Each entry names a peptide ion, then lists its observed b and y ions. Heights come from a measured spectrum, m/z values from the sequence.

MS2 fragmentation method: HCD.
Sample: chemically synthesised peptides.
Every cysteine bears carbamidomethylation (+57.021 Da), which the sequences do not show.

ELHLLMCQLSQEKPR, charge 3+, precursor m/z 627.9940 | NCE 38
175.12|37 y1
243.13|4 b2
272.17|32 y2
372.70|10 y6^2
380.19|43 b3
400.27|28 y3
449.22|3 b7^2
493.27|29 y8^2
493.28|29 b4
529.31|24 y4
606.36|37 b5
638.81|5 y10^2
657.37|32 y5
695.35|5 y11^2
737.40|22 b6
744.40|100 y6
857.48|35 y7
897.43|9 b7
985.54|11 y8
1025.49|4 b8
1145.57|9 y9
1276.61|6 y10
1389.70|4 y11

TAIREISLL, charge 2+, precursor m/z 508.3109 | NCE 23
132.10|75 y1
173.09|20 b2
245.19|42 y2
286.18|2 b3
332.22|15 y3
342.71|3 b6^2
386.22|26 b7^2
422.27|1 y7^2
442.28|4 b4
442.76|23 b8^2
445.30|1 y4
457.79|1 y8^2
571.32|4 b5
574.34|1 y5
684.40|41 b6
730.45|10 y6
771.44|93 b7
843.53|25 y7
884.52|100 b8
914.57|2 y8

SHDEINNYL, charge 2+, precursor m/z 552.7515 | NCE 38
132.10|16 y1
225.10|53 b2
235.09|1 b4^2
295.17|11 y2
340.13|36 b3
348.65|1 b6^2
405.67|3 b7^2
469.17|100 b4
487.20|2 b8^2
582.25|48 b5
696.29|45 b6
810.34|31 b7
973.40|1 b8

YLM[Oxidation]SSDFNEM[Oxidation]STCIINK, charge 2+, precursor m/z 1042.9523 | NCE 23
147.11|17 y1
261.16|100 y2
277.15|10 b2
374.24|80 y3
424.19|39 b3
487.32|22 y4
511.22|16 b4
598.25|13 b5
647.35|34 y5
713.28|27 b6
748.40|17 y6
835.43|37 y7
860.35|23 b7
904.88|98 y15^2
961.42|13 y16^2
974.39|14 b8
982.47|32 y8
1103.44|17 b9
1111.51|27 y9
1225.56|39 y10
1250.47|13 b10
1337.50|5 b11
1372.62|27 y11
1438.55|6 b12
1487.65|24 y12
1574.68|9 y13
1598.58|3 b13
1661.71|14 y14
1711.66|7 b14
1824.75|9 b15

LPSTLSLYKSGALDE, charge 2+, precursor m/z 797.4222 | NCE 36
148.06|44 y1
211.14|93 b2
263.09|100 y2
298.18|38 b3
376.17|17 y3
399.22|85 b4
447.21|7 y4
502.29|12 b9^2
504.23|4 y5
512.31|11 b5
545.81|1 b10^2
574.32|2 b11^2
591.26|18 y6
599.34|26 b6
712.42|7 b7
719.36|95 y7
740.88|2 y14^2
875.49|5 b8
882.42|68 y8
995.50|26 y9
1003.58|3 b9
1082.54|56 y10
1090.61|2 b10
1147.64|2 b11
1195.62|16 y11
1218.67|8 b12
1296.67|10 y12
1383.70|17 y13
1480.75|3 y14

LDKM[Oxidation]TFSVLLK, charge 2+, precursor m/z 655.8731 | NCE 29
147.11|100 y1
229.12|16 b2
260.20|35 y2
357.21|18 b3
373.28|17 y3
472.35|4 y4
504.25|17 b4
526.28|5 b9^2
541.82|96 y9^2
559.38|12 y5
599.33|62 y10^2
605.30|7 b5
706.45|19 y6
807.50|48 y7
938.47|14 b8
954.53|40 y8
1051.55|23 b9

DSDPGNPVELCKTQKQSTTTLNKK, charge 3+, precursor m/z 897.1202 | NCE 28
147.11|3 y1
203.07|3 b2
275.21|3 y2
318.09|7 b3
389.25|4 y3
415.15|2 b4
472.17|4 b5
502.33|1 y4
574.84|2 y10^2
586.21|17 b6
603.38|1 y5
683.26|1 b7
689.39|4 y12^2
704.43|2 y6
753.44|3 y13^2
782.33|3 b8
805.48|2 y7
833.45|8 y14^2
889.99|13 y15^2
892.51|7 y8
899.43|1 b16^2
954.51|16 y16^2
1004.05|6 y17^2
1020.57|5 y9
1024.46|1 b10
1052.58|100 y18^2
1109.60|8 y19^2
1138.11|12 y20^2
1148.66|3 y10
1186.63|23 y21^2
1272.12|1 b23^2

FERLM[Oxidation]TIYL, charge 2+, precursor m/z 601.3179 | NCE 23
132.10|9 y1
277.12|1 b2
295.17|67 y2
347.17|1 b5^2
397.70|6 b6^2
408.25|1 y3
433.22|1 b3
454.24|16 b7^2
509.30|1 y4
535.77|20 b8^2
546.30|1 b4
693.34|7 b5
794.39|12 b6
907.47|100 b7
925.52|2 y7
1070.53|22 b8

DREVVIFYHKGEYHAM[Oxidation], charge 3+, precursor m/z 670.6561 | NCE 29
166.05|61 y1
237.09|55 y2
300.16|5 b5^2
374.15|18 y3
426.19|10 y7^2
430.24|7 b7^2
494.72|32 y8^2
537.21|16 y4
576.25|17 y9^2
580.30|28 b9^2
599.31|25 b5
644.35|100 b10^2
649.78|11 y10^2
672.86|11 b11^2
712.40|40 b6
723.28|61 y6
737.38|22 b12^2
818.91|24 b13^2
851.37|40 y7
859.47|39 b7
887.44|41 b14^2
922.96|16 b15^2
988.43|14 y8
1022.53|50 b8
1159.59|9 b9